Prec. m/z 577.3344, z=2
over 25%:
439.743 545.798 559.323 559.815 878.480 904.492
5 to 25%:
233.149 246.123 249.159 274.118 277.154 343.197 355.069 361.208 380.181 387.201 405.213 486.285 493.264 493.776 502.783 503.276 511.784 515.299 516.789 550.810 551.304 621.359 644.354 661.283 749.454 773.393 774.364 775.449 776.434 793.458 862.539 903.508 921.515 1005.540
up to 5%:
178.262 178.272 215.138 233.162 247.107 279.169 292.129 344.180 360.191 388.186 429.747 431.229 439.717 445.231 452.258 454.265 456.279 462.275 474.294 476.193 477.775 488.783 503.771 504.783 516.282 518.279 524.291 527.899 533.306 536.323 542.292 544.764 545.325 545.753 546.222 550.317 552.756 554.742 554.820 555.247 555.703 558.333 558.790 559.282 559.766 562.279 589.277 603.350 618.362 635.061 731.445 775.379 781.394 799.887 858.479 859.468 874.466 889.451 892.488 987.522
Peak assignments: 233.149 y2, 361.208 y3, 474.294 y4, 621.359 y5, 749.454 y6, 862.539 y7, 292.129 b2, 405.213 b3, 533.306 b4, 793.458 b6, 921.515 b7, 511.784 b8++, 215.138 y2-H2O, 343.197 y3-H2O, 344.180 y3-NH3, 456.279 y4-H2O, 603.350 y5-H2O, 731.445 y6-H2O, 274.118 b2-H2O, 387.201 b3-H2O, 388.186 b3-NH3, 515.299 b4-H2O, 516.282 b4-NH3, 775.449 b6-H2O, 776.434 b6-NH3, 903.508 b7-H2O, 904.492 b7-NH3, 452.258 b7-H2O++, 1005.540 b8-NH3, 502.783 b8-H2O++, 503.276 b8-NH3++
What it could be:
  QYIKFLQTI (very high)
PTMs: none
Molecular formula: C56H88N12O14
Calculated mass: 1152.6543 Da
Error: -0.0 ppm
Intensity explained: 35%
Bonds covered: 7 of 8
Protein: Inositol 1,4,5-trisphosphate-gated calcium channel ITPR1 (ITPR1, Q14643)
Location: 1317-1325
Protein's organism: Homo sapiens
Precursor neutral mass: 1152.654 Da
Order not fixed by the main ion series: Q1-Y2

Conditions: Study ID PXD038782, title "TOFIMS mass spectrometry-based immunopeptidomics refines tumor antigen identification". The analysed material came from Homo sapiens. A protease was not used on the sample before the peptides were measured. Fragmentation was carried out by CID.